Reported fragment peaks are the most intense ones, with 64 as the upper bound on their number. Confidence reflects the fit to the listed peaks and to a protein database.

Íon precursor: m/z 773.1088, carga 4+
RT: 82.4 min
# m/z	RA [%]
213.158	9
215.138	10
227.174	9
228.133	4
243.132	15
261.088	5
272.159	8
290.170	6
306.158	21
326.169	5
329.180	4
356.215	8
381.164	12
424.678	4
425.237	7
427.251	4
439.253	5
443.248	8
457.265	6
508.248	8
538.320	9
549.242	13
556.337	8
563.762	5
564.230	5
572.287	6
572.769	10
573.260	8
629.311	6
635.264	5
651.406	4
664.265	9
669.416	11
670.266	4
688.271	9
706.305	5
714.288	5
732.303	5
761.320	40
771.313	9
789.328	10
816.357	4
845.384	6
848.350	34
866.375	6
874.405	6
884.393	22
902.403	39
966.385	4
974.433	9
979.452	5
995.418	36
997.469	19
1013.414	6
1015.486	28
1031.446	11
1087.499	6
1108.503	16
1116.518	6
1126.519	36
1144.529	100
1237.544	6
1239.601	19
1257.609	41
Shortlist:
* VIETLLMDTPSSYEAAMELFSPDQDMR, probability 90%
Molecular formula: C133H209N31O47S3
Monoisotopic mass: 3088.4079 Da
Share of listed intensity explained: 31%
Bond coverage: 11 of 26
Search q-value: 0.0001
Matched peaks: b2 (213.16), y2 (306.16), y6 2+ (381.16), y7 2+ (424.68), b4-H2O (425.24), b4 (443.25), int(IETL) (457.27), b5-H2O (538.32), y4 (549.24), int(PSSYE) (564.23), int(PSSYEA) (635.26), b6-H2O (651.41), y5 (664.27), b6 (669.42), y6 (761.32), y7 (848.35), y8 (995.42), y9 (1108.50), y10 (1237.54)

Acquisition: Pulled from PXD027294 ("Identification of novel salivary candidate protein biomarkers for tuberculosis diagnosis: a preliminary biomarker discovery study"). The biological material was derived from Homo sapiens. Recorded for this sample: material: saliva. Protein digestion was performed with trypsin. Fragmentation was carried out by HCD, with Q Exactive as the instrument.